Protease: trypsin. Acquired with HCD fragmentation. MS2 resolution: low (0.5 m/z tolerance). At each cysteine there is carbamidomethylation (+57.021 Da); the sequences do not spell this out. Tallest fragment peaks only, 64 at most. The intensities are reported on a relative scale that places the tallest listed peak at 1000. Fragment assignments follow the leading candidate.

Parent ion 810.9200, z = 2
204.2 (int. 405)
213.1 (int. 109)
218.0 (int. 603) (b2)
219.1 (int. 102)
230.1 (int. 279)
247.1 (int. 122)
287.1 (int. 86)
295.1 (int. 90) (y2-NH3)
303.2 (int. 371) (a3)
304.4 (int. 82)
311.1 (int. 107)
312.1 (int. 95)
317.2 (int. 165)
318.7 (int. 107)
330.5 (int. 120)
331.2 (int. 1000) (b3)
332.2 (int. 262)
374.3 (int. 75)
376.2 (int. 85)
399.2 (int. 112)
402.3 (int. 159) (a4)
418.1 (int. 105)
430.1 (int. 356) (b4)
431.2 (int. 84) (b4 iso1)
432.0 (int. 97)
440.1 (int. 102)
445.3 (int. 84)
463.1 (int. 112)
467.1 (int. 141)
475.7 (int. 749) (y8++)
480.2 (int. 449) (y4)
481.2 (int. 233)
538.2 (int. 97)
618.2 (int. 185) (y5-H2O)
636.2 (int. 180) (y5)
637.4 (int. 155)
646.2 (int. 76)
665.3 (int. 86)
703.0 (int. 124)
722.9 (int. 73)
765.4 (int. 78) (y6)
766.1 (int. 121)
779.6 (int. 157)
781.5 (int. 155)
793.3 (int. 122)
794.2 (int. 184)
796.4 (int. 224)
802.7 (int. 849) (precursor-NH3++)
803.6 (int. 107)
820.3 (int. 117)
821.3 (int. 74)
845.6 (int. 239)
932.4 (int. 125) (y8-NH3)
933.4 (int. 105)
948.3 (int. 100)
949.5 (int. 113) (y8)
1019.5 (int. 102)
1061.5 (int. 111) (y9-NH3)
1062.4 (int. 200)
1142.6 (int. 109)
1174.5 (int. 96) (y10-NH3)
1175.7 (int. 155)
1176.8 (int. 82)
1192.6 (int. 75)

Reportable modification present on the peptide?
The answer is no.

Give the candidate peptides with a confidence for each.
CGIVLESPERPAHR
How sure: 0.99

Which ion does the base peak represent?
The signal at m/z 331.2 is annotated b3: the first 3 residues (CGI), charge 1+.

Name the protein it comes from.
Uncharacterized oxidoreductase YcsN (ycsN, P42972), residues 82 to 95.

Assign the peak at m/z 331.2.
Assignment for m/z 331.2: b3, i.e. the first 3 residues (CGI), charge 1+.

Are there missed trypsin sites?
No missed sites.